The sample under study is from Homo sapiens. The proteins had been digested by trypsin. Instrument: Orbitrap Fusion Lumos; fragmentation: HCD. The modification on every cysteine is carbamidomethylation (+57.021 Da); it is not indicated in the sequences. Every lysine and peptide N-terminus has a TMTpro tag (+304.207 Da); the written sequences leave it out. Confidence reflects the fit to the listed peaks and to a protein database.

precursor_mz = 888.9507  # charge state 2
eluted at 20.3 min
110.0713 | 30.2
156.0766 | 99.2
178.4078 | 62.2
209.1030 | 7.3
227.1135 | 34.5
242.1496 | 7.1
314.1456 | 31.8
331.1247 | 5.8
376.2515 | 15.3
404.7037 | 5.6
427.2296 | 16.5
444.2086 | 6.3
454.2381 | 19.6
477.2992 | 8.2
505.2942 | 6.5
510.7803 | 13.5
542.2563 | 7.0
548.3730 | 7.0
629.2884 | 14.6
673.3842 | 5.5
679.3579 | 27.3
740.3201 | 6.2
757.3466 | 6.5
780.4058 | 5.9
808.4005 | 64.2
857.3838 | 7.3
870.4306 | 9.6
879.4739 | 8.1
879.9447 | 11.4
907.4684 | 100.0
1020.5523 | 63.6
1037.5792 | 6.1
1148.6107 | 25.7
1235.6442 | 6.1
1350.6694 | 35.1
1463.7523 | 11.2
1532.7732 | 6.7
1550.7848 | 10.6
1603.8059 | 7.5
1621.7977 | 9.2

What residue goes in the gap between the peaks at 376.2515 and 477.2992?
Measured gap 101.0477 versus residue mass 101.0477: a match to threonine (T).

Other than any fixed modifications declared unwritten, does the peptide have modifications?
No, nothing to report.

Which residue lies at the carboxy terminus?
Histidine, i.e. H.

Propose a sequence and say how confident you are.
ATSDEVLQSDLSAH (prob. 0.99)

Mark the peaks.
110.0713 (immonium H), 156.0766 (y1), 209.1030 (y2-H2O), 227.1135 (y2), 242.1496 (internal LQ), 314.1456 (y3), 331.1247 (internal QSD), 376.2515 (b1), 427.2296 (y4), 444.2086 (internal LQSD), 477.2992 (b2), 542.2563 (y5), 629.2884 (y6), 679.3579 (b4), 740.3201 (y7-NH3), 757.3466 (y7), 780.4058 (a5), 808.4005 (b5), 870.4306 (y8), 879.4739 (a6), 879.9447 (p-H2O++), 907.4684 (b6), 1020.5523 (b7), 1148.6107 (b8), 1235.6442 (b9), 1350.6694 (b10), 1463.7523 (b11), 1532.7732 (b12-H2O), 1550.7848 (b12), 1603.8059 (b13-H2O)

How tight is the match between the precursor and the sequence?
Against the calculated m/z of 888.9504, the error is +0.4 ppm.

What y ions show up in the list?
y1, y2, y3, y4, y5, y6, y7 and y8.